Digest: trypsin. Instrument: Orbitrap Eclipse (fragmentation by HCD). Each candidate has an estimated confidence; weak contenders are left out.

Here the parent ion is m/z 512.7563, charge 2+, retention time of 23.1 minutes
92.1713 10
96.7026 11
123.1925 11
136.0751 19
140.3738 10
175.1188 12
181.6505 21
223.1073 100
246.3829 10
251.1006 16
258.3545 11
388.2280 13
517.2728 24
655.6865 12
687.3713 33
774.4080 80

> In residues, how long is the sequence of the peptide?
Residue count: 10.

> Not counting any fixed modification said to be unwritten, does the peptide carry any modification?
No, there is none to report.

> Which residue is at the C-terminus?
Residue: arginine (R).

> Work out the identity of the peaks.
175.1188: y1, 388.2280: y4, 517.2728: y5, 687.3713: y7, 774.4080: y8, 251.1006: b2, 223.1073: a2, 136.0751: imm. Y

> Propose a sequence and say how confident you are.
SYSGIEGGVR
Assignment confidence: 99%
Other possibilities: none found